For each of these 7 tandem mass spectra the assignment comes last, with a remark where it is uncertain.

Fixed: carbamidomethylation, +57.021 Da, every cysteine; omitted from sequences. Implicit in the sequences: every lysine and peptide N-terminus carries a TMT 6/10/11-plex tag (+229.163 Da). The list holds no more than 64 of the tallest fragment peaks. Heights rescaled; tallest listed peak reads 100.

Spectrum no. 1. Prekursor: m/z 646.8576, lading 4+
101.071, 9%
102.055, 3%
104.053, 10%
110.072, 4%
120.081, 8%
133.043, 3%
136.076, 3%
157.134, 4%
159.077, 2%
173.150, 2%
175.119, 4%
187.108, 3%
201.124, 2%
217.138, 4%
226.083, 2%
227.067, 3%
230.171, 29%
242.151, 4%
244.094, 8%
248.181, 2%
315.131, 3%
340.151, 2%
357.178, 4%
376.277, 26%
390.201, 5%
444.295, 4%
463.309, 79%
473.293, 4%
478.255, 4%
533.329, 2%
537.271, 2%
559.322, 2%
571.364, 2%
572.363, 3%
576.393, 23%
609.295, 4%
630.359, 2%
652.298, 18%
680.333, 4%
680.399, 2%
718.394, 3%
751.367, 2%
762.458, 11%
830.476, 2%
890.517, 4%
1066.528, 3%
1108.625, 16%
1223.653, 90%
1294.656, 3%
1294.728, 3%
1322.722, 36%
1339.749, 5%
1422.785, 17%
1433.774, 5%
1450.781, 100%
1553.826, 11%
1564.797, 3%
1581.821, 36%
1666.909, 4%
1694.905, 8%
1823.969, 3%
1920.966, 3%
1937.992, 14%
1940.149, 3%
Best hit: CFDVKDVQMLQDAISK
Confidence in the match: 99%
Formula: C105[13C]12H193N24[15N]3O33S2
Precursor neutral mass: 2583.401 Da
What each peak is: {"1450.781": "b(8)", "1223.653": "b(6)", "463.309": "y(2)", "1322.722": "b(7)", "1581.821": "b(9)", "230.171": "whole tag", "376.277": "y(1)", "576.393": "y(3)", "652.298": "b(3)", "1422.785": "a(8)", "1108.625": "b(5)", "1937.992": "b(12)", "1553.826": "a(9)", "762.458": "y(5)", "104.053": "Imm-M", "101.071": "Imm-Q", "1694.905": "b(10)", "120.081": "Imm-F", "244.094": "internal QD", "390.201": "b(1)", "473.293": "internal KD", "357.178": "internal LQD", "890.517": "y(6)", "1666.909": "a(10)", "242.151": "internal LQ", "1294.728": "a(7)", "572.363": "internal DVK", "315.131": "internal QDA", "1920.966": "b(12)-NH3", "1564.797": "b(9)-NH3", "133.043": "Imm-C(cam)", "751.367": "b(4)", "537.271": "b(2)", "201.124": "internal IS"}

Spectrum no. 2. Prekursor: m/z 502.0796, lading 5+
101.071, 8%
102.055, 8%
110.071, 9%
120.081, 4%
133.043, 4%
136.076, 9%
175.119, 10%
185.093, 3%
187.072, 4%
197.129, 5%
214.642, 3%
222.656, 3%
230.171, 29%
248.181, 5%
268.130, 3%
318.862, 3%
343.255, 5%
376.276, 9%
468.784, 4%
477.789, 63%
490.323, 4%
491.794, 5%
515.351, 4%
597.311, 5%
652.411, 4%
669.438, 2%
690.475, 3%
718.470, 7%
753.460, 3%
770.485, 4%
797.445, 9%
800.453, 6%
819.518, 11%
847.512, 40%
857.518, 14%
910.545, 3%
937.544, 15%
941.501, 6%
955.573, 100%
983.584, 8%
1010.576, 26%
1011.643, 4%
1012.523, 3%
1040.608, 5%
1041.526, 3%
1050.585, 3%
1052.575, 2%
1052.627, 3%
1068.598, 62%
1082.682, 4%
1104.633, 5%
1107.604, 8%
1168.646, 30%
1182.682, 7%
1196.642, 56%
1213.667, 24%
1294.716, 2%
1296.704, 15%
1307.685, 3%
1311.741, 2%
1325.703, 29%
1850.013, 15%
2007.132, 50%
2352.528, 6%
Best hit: MKEYGEQIDPSTHRK
Confidence in the match: 99%
Formula: C101[13C]12H183N26[15N]3O32S
Precursor neutral mass: 2505.362 Da
What each peak is: {"477.789": "y(6)++", "1196.642": "b(6)", "847.512": "b(3)", "1168.646": "a(6)", "230.171": "whole tag", "1010.576": "b(4)", "937.544": "y(6)-NH3", "857.518": "y(5)", "819.518": "a(3)", "136.076": "Imm-Y", "376.276": "y(1)", "110.071": "Imm-H", "102.055": "Imm-E", "101.071": "Imm-Q", "718.470": "b(2)", "1182.682": "y(8)", "468.784": "y(6)-H2O++", "652.411": "y(3)-NH3", "515.351": "y(2)-NH3", "770.485": "y(4)", "690.475": "a(2)", "318.862": "y(6)+++", "753.460": "y(4)-NH3", "669.438": "y(3)", "1052.575": "y(7)-NH3"}

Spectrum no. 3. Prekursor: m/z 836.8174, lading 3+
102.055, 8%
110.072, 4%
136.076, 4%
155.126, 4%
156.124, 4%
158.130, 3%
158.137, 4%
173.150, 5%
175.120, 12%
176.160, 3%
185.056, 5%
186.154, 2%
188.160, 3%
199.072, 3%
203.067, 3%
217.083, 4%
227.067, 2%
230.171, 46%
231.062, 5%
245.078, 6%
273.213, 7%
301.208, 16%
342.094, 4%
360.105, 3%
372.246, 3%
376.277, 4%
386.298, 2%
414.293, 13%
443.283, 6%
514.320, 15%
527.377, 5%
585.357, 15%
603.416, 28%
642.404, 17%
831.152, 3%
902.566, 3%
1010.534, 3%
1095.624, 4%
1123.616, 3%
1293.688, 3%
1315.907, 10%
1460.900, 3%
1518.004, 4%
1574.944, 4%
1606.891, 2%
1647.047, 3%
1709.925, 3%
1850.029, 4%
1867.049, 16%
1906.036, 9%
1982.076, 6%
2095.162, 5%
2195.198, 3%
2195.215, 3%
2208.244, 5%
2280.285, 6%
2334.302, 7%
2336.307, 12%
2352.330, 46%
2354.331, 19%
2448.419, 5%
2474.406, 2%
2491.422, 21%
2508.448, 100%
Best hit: ALIDYENSNKALDKAR
Confidence in the match: 99%
Formula: C102[13C]12H189N26[15N]3O33
Precursor neutral mass: 2507.430 Da
What each peak is: {"2508.448": "parent", "230.171": "whole tag", "603.416": "y(3)", "642.404": "b(4)", "1867.049": "y(12)", "301.208": "b(1)", "414.293": "b(2)", "175.120": "y(1)", "1906.036": "b(13)", "102.055": "Imm-E", "273.213": "a(1)", "1982.076": "y(13)", "527.377": "b(3)", "2095.162": "y(14)", "2208.244": "y(15)", "1574.944": "y(10)", "1095.624": "y(15)-H2O++", "1850.029": "y(12)-NH3", "136.076": "Imm-Y", "902.566": "y(6)", "1460.900": "y(9)", "831.152": "parent-NH3+++", "1606.891": "b(10)", "386.298": "a(2)"}

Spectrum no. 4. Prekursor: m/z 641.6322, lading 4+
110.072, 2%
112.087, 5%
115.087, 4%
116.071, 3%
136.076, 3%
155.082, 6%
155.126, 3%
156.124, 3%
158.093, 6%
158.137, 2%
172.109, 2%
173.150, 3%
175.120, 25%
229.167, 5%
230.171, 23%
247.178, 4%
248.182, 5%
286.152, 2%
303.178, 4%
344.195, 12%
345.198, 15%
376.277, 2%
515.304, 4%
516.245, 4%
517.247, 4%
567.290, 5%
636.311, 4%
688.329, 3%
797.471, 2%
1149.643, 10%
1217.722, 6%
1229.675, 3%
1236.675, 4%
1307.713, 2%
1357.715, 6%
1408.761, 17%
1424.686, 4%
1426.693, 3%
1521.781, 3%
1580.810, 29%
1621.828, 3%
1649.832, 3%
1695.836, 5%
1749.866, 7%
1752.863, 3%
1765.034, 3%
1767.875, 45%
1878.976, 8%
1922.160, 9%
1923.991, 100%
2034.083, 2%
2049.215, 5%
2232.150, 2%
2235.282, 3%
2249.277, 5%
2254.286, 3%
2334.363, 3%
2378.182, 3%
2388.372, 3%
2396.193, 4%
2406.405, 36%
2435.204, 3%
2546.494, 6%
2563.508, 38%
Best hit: VADEEKPKKSSLCR
Confidence in the match: 60%
Precursor neutral mass: 2562.500 Da
What each peak is: {"2563.508": "parent", "175.120": "y(1)", "230.171": "whole tag", "158.093": "y(1)-NH3", "112.087": "Imm-R-NH3", "2049.215": "y(11)", "515.304": "b(3)", "517.247": "y(4)-H2O", "2235.282": "y(13)"}

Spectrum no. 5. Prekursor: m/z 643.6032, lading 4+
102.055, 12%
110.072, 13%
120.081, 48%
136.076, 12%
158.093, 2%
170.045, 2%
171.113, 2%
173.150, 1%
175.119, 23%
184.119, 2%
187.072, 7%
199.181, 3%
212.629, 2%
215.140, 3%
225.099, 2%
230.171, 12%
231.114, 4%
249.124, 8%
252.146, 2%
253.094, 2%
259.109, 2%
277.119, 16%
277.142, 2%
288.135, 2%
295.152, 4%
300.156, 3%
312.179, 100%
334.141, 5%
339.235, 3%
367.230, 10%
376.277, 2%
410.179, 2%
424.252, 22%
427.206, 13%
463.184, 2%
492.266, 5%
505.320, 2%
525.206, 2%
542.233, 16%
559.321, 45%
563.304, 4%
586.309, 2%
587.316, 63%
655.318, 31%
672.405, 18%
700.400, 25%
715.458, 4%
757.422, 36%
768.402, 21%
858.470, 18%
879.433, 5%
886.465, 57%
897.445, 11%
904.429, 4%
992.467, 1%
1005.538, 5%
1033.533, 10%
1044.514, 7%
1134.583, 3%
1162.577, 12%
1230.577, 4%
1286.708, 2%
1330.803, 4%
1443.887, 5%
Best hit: FDAPEDSHLEKEPLEK
Confidence in the match: 90%
Formula: C107[13C]12H186N23[15N]3O36
Precursor neutral mass: 2570.384 Da
What each peak is: {"120.081": "Imm-F", "110.072": "Imm-H", "230.171": "whole tag", "102.055": "Imm-E", "1443.887": "y(8)", "492.266": "b(2)", "904.429": "b(6)", "715.458": "y(4)", "563.304": "b(3)", "1330.803": "y(7)", "376.277": "y(1)", "505.320": "y(2)"}

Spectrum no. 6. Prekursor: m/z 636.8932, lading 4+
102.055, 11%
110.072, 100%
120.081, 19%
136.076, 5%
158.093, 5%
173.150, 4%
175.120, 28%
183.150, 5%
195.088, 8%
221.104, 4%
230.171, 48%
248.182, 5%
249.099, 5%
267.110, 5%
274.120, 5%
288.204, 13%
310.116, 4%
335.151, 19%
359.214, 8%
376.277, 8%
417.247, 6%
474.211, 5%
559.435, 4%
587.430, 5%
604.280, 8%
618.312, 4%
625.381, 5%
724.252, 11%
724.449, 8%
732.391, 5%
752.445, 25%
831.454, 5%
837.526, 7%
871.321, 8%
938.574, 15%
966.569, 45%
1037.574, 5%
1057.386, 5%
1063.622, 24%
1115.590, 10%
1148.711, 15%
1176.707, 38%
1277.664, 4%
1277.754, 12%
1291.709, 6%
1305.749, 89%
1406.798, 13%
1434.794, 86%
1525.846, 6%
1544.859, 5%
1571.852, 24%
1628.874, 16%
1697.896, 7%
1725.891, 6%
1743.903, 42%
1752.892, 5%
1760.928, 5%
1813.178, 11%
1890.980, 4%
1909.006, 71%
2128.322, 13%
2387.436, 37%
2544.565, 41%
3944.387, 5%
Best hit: LKEKKPGDLSDELR
Confidence in the match: 90%
Formula: C102[13C]16H202N24[15N]4O32
Precursor neutral mass: 2543.544 Da
What each peak is: {"230.171": "whole tag", "2544.565": "parent", "175.120": "y(1)", "2128.322": "b(11)", "288.204": "y(2)", "102.055": "Imm-E", "1813.178": "b(8)", "417.247": "y(3)", "732.391": "y(6)", "158.093": "y(1)-NH3"}

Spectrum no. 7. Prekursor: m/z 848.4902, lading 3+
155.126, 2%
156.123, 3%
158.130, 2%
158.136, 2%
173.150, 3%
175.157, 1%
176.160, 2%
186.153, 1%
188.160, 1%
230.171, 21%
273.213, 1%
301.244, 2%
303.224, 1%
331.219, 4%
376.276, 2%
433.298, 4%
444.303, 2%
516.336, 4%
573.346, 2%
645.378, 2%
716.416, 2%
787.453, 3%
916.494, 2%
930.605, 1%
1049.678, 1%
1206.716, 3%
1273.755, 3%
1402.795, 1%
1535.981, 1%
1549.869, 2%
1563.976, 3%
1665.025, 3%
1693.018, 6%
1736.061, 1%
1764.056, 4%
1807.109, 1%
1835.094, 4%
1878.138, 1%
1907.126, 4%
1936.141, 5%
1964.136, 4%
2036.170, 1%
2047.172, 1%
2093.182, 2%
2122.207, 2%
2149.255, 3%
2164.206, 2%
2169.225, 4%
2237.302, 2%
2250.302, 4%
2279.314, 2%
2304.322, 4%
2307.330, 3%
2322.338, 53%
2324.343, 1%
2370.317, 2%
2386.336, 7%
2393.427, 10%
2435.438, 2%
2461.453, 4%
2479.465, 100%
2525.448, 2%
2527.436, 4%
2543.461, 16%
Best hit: TIEKFEKEAAEM[Oxidation]GK
Confidence in the match: 90%
Formula: C102[13C]16H195N21[15N]4O33S
Precursor neutral mass: 2542.449 Da
What each peak is: {"230.171": "whole tag", "2543.461": "parent", "1693.018": "b(8)", "1936.141": "a(11)", "1964.136": "b(11)", "1835.094": "b(10)", "433.298": "y(2)", "1764.056": "b(9)", "516.336": "y(3)-CH4SO", "331.219": "b(1)", "1907.126": "y(11)-CH4SO", "2149.255": "y(13)-CH4SO", "1273.755": "y(8)-CH4SO", "787.453": "y(6)-CH4SO", "1563.976": "b(7)", "1206.716": "b(6)", "1665.025": "a(8)", "376.276": "y(1)", "573.346": "b(3)", "716.416": "y(5)-CH4SO", "645.378": "y(4)-CH4SO", "444.303": "b(2)", "1549.869": "y(10)-CH4SO", "916.494": "y(7)-CH4SO", "2036.170": "y(12)-CH4SO", "1736.061": "a(9)", "930.605": "b(4)", "2047.172": "b(12)-CH4SO", "1535.981": "a(7)", "1402.795": "y(9)-CH4SO", "303.224": "a(1)"}

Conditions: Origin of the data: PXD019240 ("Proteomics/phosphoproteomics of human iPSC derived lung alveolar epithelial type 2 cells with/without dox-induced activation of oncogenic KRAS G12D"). Source species: Homo sapiens. Proteolysis was carried out with trypsin. The peptides were measured on Q Exactive HF-X. Peaks come from MaxQuant's processed lists, in which most multiply charged fragments are given as 1+.